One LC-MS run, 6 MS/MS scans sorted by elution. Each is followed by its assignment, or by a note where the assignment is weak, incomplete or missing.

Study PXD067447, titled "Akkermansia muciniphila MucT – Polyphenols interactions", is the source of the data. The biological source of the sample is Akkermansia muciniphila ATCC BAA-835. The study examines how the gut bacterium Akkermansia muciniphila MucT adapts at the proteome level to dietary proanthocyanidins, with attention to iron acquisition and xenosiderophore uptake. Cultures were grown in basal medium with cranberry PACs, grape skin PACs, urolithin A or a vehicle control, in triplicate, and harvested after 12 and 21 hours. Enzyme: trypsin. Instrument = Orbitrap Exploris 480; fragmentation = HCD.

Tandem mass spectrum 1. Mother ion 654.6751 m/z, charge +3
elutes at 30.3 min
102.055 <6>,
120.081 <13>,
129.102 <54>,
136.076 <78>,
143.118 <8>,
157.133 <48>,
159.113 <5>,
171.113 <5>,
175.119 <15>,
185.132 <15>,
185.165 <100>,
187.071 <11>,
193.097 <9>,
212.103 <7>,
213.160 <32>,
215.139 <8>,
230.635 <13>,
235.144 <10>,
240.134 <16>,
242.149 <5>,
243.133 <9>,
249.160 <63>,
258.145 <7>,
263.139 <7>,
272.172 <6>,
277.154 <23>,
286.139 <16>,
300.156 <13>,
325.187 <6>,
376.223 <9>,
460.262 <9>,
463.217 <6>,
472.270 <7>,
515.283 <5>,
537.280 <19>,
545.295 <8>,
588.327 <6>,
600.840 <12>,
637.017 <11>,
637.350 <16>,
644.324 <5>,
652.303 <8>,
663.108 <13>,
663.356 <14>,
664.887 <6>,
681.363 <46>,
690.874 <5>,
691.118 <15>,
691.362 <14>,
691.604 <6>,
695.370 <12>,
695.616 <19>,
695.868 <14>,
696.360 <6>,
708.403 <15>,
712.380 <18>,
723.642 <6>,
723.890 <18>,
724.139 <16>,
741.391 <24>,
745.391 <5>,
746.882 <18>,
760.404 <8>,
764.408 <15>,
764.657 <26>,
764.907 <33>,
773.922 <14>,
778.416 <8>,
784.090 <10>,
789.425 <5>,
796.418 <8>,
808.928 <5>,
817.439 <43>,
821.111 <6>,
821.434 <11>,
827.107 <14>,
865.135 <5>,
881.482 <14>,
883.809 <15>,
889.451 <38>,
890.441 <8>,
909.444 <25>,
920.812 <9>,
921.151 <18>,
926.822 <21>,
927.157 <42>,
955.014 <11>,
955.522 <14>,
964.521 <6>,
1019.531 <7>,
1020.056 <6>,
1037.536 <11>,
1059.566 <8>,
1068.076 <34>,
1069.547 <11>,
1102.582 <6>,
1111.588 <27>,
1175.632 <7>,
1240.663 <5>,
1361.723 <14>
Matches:
  AIGEVMPNLKGSLN(+0.98)GASFR (prob. 90%)
Modifications: deamidation on N14; Monoisotopic mass: 1961.0040 Da; Source protein: Glyceraldehyde-3-phosphate dehydrogenase (Amuc_1417, B2UKW7); Protein's organism: Akkermansia muciniphila
Annotated peaks:
mz,ion
102.055,E immonium
120.081,F immonium
157.133,a2+
175.119,y1+
185.132,b2+
242.149,b3+
537.280,y5+
652.303,y6+
681.363,y13++
746.882,y14++
796.418,y15++
889.451,y17++
909.444,y9+
1019.531,y10-H2O+
1037.536,y10+
1361.723,y13+

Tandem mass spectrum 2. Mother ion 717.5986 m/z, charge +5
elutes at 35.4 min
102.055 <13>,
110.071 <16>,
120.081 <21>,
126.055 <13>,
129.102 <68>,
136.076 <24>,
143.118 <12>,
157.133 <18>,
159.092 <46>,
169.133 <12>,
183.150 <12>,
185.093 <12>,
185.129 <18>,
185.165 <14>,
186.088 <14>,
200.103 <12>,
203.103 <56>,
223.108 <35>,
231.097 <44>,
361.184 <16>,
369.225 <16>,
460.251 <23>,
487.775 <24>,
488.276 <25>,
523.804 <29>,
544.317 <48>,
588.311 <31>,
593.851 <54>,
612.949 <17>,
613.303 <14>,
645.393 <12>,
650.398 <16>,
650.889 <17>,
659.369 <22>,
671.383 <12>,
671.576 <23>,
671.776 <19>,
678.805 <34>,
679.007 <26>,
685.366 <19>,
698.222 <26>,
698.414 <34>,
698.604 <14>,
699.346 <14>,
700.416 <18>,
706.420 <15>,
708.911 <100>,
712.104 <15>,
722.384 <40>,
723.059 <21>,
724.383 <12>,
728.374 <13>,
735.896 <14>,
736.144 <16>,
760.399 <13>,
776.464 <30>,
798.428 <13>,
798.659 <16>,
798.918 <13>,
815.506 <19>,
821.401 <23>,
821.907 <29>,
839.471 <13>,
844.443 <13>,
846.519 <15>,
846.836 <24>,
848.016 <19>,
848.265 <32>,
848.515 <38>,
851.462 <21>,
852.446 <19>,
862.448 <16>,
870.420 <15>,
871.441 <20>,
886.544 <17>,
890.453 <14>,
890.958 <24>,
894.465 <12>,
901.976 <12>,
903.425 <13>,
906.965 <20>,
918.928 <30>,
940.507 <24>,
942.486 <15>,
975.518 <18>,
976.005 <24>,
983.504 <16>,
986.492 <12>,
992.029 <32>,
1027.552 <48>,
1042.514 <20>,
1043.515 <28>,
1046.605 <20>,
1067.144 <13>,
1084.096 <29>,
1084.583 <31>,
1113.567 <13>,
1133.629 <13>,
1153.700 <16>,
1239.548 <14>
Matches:
  TEPSLKHPSLNIVIACGGTGGHLFPGIAVAQELKK picked at isotope +1 (prob. 90%)
Modifications: none; Monoisotopic mass: 3581.9392 Da; Source protein: UDP-N-acetylglucosamine--N-acetylmuramyl-(pentapeptide) pyrophosphoryl-undecaprenol N-acetylglucosamine transferase (murG, B2UPW1); Protein's organism: Akkermansia muciniphila
Annotated peaks:
mz,ion
102.055,E immonium
110.071,H immonium
120.081,F immonium
129.102,y1-H2O+
203.103,a2+
231.097,b2+
645.393,y5+
650.889,y12++
659.369,b12++
671.383,y33^5
685.366,y21+++
698.414,y6-H2O+
708.911,b13++
723.059,y22+++
815.506,y7+
852.446,b16++
886.544,y8+
940.507,y19++
983.504,y20-NH3++
992.029,y20++
1027.552,y21++
1084.096,y22++
1133.629,y23++
1153.700,y11+

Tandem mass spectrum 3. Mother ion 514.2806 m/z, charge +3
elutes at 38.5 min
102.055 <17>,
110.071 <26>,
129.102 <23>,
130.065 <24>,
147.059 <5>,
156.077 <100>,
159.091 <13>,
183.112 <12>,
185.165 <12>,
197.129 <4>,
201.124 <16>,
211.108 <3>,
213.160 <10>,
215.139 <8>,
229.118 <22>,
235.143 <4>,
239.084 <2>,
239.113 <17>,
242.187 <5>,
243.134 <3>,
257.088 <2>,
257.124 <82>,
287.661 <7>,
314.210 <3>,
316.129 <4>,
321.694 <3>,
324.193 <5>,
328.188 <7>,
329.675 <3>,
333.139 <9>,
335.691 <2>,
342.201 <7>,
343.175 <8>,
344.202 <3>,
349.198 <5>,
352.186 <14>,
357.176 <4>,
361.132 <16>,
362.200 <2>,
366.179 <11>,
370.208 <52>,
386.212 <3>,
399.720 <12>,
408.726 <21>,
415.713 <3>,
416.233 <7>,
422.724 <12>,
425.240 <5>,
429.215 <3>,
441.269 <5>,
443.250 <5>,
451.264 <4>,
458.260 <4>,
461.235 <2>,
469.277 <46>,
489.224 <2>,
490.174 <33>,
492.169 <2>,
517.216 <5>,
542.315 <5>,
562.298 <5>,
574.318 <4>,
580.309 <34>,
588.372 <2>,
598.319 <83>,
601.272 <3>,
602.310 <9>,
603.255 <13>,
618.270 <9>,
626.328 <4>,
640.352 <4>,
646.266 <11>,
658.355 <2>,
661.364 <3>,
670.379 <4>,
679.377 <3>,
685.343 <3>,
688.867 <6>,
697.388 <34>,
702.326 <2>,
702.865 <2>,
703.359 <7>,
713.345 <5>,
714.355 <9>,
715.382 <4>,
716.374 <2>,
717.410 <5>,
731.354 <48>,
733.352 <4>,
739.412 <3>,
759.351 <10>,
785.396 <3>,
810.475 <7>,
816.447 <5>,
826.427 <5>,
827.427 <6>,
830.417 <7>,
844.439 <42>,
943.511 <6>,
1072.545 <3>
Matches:
  LKC(+71.04)WELVEVLTH (prob. 90%)
Modifications: propionamide on C3; Monoisotopic mass: 1539.8119 Da; Source protein: Small ribosomal subunit protein uS17 (rpsQ, B2UMT0); Protein's organism: Akkermansia muciniphila
Annotated peaks:
mz,ion
102.055,E immonium
110.071,H immonium
156.077,y1+
159.091,W immonium
185.165,LV-CO internal
197.129,LT-H2O internal
201.124,VE-CO internal
211.108,VE-H2O internal
213.160,LV internal
215.139,LT internal
229.118,VE internal
235.143,y4++
239.113,y2-H2O+
242.187,b2+
243.134,EL internal
257.124,y2+
314.210,VLT internal
316.129,WE internal
324.193,ELV-H2O internal
328.188,VEV internal
333.139,C(+71.04)W-CO internal
342.201,ELV internal
349.198,y6++
357.176,b5-H2O++
361.132,C(+71.04)W internal
366.179,b5++
370.208,y3+
416.233,b3+
422.724,b6++
429.215,WEL internal
441.269,LVEV internal
443.250,EVLT internal
451.264,y4-H2O+
469.277,y4+
489.224,KC(+71.04)W internal
490.174,C(+71.04)WE internal
574.318,a4+
580.309,y5-H2O+
598.319,y5+
602.310,b4+
603.255,C(+71.04)WEL internal
618.270,KC(+71.04)WE internal
679.377,y6-H2O+
697.388,y6+
703.359,a5+
713.345,b5-H2O+
731.354,b5+
810.475,y7+
816.447,a6+
826.427,b6-H2O+
827.427,b6-H2O+ 13C
844.439,b6+
943.511,b7+
1072.545,b8+

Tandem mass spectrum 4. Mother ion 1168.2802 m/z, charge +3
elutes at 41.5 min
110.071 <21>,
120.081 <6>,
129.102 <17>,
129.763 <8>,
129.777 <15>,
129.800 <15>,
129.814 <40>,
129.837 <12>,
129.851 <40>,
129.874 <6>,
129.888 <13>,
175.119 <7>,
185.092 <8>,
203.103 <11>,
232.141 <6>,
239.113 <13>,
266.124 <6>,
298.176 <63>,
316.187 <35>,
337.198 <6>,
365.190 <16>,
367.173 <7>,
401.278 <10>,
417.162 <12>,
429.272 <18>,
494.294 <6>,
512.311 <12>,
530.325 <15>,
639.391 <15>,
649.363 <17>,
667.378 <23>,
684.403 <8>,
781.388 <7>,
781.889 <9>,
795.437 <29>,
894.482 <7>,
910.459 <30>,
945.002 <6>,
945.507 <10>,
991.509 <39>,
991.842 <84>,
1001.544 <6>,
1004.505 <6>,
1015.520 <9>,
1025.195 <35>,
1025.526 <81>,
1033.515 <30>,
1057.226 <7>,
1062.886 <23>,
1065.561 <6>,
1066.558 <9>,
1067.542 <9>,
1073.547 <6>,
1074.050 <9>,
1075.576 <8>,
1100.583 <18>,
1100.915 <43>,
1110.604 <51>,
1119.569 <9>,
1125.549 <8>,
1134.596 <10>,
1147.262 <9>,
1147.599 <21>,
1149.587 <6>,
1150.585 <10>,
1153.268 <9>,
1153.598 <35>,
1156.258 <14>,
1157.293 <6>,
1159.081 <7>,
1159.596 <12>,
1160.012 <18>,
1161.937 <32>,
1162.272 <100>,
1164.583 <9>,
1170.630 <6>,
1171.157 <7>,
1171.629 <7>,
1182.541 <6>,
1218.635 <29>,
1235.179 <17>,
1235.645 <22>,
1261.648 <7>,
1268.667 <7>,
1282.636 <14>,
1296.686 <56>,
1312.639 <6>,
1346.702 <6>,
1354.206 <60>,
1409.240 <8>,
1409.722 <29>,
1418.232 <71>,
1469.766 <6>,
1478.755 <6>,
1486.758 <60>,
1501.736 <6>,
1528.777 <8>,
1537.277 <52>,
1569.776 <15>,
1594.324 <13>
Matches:
  TTLITHQDGVTDAFLTTGRVLVEPGWQAVYGR picked at isotope +1 (prob. 99%)
Modifications: none; Monoisotopic mass: 3500.8052 Da; Source protein: DNA topoisomerase (Amuc_0898, B2UQJ6); Protein's organism: Akkermansia muciniphila
Annotated peaks:
mz,ion
110.071,H immonium
120.081,F immonium
175.119,y1+
185.092,b2-H2O+
203.103,b2+
232.141,y2+
239.113,TH internal
266.124,HQ internal
298.176,b3-H2O+
316.187,b3+
367.173,THQ internal
401.278,a4+
429.272,b4+
512.311,b5-H2O+
530.325,b5+
649.363,b6-H2O+
667.378,b6+
795.437,b7+
894.482,y16++
910.459,b8+
945.002,y17++
945.507,y17++ 13C
1001.544,y18++
1033.515,y9+
1062.886,y29+++
1066.558,b10+
1100.583,y30+++
1100.915,y30+++ 13C
1110.604,y20++
1149.587,b11-H2O+
1150.585,b11-NH3+
1159.596,y21-NH3++
1161.937,parent-H2O+++
1162.272,parent-NH3+++
1170.630,b22++
1218.635,y22++
1261.648,y11+
1282.636,b12+
1296.686,y24++
1354.206,y25++
1409.240,y26-H2O++
1409.722,y26-NH3++
1418.232,y26++
1486.758,y27++
1528.777,y28-NH3++
1537.277,y28++

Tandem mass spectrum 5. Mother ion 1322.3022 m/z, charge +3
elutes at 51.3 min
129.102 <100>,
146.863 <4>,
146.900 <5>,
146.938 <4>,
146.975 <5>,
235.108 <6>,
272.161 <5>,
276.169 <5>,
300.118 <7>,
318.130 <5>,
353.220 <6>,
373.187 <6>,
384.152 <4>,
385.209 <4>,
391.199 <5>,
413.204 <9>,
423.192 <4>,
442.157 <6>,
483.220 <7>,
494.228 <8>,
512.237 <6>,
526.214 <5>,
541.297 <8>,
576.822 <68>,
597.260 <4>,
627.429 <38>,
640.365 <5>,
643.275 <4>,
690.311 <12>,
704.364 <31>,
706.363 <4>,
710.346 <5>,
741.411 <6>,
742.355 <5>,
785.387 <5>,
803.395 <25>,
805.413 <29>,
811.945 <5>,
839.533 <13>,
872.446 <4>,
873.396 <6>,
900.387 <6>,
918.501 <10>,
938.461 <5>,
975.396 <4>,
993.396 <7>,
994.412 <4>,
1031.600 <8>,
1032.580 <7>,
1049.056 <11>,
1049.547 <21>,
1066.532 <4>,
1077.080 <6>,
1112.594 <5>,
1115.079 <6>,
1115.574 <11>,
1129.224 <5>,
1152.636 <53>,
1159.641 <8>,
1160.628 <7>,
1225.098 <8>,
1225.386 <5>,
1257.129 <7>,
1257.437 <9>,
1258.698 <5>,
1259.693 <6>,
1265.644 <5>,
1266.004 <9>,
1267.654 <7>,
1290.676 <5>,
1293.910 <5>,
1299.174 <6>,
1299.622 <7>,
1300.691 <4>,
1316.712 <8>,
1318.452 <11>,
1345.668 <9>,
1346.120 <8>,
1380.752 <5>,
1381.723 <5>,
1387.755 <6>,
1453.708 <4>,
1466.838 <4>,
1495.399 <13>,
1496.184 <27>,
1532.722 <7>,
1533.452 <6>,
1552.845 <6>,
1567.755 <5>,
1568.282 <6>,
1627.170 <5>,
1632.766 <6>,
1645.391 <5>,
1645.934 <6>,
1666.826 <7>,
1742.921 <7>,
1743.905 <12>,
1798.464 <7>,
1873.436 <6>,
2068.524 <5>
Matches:
  TTDVTGCCTLPEGVEMVMPGDNVNLEVQLITPIAM(+15.99)EK picked at isotope +1 (prob. 45%)
  TTDVTGCCTLPEGVEMVMPGDN(+0.98)VNLEVQLITPIAM(+15.99)EK (prob. 25%)
  TTDVTGCCTLPEGVEMVMPGDNVN(+0.98)LEVQLITPIAM(+15.99)EK (prob. 20%)
Either deamidation, or the instrument picked a heavier isotope.
Source protein: Elongation factor Tu (tuf, B2UQY9); Protein's organism: Akkermansia muciniphila
Annotated peaks for the first candidate:
mz,ion
129.102,y1-H2O+
300.118,b3-H2O+
318.130,b3+
423.192,y3+
494.228,y4+
640.365,y6-CH4SO+
704.364,y6+
741.411,y7-CH4SO+
805.413,y7+
918.501,y8+
1049.056,y19++
1159.641,y10+
1258.698,y11+
1259.693,y11+ 13C
1387.755,y12+

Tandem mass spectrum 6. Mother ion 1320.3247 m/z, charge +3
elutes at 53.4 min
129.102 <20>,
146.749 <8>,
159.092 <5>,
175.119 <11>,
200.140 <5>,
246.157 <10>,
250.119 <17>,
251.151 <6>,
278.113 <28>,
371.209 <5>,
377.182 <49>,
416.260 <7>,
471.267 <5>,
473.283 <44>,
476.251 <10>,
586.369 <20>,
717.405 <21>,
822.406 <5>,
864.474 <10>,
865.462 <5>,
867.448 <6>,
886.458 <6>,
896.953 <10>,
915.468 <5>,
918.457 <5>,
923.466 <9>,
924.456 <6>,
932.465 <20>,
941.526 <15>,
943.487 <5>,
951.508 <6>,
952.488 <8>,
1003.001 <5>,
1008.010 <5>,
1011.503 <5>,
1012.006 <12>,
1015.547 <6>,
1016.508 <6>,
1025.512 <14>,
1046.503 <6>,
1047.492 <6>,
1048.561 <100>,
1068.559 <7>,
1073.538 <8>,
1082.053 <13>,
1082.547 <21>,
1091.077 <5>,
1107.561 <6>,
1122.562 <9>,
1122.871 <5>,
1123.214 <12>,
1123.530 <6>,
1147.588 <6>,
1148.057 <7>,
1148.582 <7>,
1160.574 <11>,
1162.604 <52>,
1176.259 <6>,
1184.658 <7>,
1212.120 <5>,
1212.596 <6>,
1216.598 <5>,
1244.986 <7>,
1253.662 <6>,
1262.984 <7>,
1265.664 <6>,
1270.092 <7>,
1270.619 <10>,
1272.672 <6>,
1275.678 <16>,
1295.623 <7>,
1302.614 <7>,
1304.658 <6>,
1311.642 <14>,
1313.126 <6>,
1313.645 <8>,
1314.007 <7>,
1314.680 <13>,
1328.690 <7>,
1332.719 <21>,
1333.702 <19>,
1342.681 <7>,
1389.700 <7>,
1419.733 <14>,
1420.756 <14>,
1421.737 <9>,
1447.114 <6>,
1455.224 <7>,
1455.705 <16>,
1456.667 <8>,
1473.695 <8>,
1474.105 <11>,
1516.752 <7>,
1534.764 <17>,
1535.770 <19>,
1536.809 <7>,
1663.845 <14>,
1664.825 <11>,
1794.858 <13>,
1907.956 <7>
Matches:
  NYVVTGTHGKTTTTSMLAWLMEDSGLNPSFMIGGIAR picked at isotope +2 (prob. 99%)
Modifications: none; Monoisotopic mass: 3955.9271 Da; Source protein: UDP-N-acetylmuramate (Amuc_0681, B2UPY3); Protein's organism: Akkermansia muciniphila
Annotated peaks:
mz,ion
159.092,W immonium
175.119,y1+
246.157,y2+
250.119,a2+
278.113,b2+
371.209,LAW internal
377.182,b3+
416.260,y4+
473.283,y5+
476.251,b4+
586.369,y6+
717.405,y7+
864.474,y8+
896.953,b17++
923.466,b18-H2O++
932.465,b18++
951.508,y9+
1016.508,b19-H2O++
1025.512,b19++
1047.492,y19++
1048.561,y10+
1073.538,b20-NH3++
1082.053,b20++
1082.547,b20++ 13C
1147.588,b21++
1162.604,y11+
1275.678,y12+
1313.126,b24++
1313.645,parent-H2O+++
1314.680,y13-H2O+
1332.719,y13+
1342.681,b13-H2O+
1419.733,y14+
1516.752,y15-H2O+
1534.764,y15+
1535.770,y15+ 13C
1794.858,y17+
1907.956,y18+